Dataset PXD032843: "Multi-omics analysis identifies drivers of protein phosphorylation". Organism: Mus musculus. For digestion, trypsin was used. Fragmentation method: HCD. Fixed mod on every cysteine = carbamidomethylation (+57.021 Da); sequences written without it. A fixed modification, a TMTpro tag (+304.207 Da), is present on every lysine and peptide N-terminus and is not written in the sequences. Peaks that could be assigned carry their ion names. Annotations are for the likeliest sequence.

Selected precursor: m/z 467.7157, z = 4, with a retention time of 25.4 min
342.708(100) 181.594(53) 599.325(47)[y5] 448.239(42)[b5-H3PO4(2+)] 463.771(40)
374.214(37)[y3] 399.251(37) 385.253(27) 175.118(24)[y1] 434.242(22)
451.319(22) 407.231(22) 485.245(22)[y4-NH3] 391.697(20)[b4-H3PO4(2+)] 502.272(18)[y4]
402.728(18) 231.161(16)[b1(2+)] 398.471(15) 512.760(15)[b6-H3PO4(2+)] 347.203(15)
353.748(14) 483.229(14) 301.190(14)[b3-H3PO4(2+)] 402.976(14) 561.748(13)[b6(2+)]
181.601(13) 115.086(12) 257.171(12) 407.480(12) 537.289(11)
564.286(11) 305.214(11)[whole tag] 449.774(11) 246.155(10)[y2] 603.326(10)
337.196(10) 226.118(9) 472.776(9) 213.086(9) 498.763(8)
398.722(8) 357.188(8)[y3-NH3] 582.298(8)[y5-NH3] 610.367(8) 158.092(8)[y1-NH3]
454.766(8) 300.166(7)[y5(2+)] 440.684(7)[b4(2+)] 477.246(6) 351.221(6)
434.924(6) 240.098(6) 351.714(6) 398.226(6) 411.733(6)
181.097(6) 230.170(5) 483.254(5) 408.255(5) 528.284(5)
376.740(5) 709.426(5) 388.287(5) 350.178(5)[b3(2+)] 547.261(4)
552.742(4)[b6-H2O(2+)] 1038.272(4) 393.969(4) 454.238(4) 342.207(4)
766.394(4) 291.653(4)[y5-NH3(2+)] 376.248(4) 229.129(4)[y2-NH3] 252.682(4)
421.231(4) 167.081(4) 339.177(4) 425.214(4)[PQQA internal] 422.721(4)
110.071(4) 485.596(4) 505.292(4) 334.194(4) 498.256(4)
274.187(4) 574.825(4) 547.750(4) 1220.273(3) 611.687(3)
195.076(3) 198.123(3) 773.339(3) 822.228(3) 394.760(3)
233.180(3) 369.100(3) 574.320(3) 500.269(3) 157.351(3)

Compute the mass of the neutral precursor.
1866.834 Da, the result of (m/z minus 1.00728) times 4.

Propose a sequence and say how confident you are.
{"RAS(ph)T(ph)IEM(ox)PQQAR": "99%"}

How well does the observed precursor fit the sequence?
Theory gives m/z 467.7169; the error is then -2.6 ppm.

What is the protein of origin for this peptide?
Phospholamban (Pln, P61014), residues 14 to 25.